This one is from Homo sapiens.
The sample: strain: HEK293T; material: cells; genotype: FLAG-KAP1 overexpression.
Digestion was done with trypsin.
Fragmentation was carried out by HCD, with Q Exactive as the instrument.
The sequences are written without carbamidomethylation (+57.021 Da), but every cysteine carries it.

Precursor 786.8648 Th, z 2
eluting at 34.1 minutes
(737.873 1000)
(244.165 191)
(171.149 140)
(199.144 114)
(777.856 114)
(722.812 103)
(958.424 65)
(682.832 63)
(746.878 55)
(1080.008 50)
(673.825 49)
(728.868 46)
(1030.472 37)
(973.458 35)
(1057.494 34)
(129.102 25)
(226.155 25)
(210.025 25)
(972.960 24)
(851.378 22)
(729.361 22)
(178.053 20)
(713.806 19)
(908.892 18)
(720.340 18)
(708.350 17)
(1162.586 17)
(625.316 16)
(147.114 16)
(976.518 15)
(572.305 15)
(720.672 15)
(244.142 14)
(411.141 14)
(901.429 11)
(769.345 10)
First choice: S[Phospho]RSGEGEVSGLMRK
Match confidence: less likely, 25%
Other contenders: SRS[Phospho]GEGEVSGLMRK (less likely, 10%)
Positional isomers that this scan does not fully resolve.
Observed mass: 1571.715 Da
Peaks accounted for (best match):
(737.873 1000) precursor-H3PO4 2+
(244.165 191) ?
(171.149 140) ?
(199.144 114) ?
(777.856 114) precursor-H2O 2+
(722.812 103) ?
(958.424 65) ?
(682.832 63) ?
(746.878 55) ?
(1080.008 50) ?
(673.825 49) ?
(728.868 46) ?
(1030.472 37) ?
(973.458 35) ?
(1057.494 34) ?
(129.102 25) y1-H2O
(226.155 25) ?
(210.025 25) ?
(972.960 24) ?
(851.378 22) ?
(729.361 22) ?
(178.053 20) ?
(713.806 19) b13 2+
(908.892 18) ?
(720.340 18) ?
(708.350 17) ?
(1162.586 17) y11
(625.316 16) y12 2+
(147.114 16) y1
(976.518 15) y9
(572.305 15) ?
(720.672 15) ?
(244.142 14) int RS
(411.141 14) b3
(901.429 11) ?
(769.345 10) ?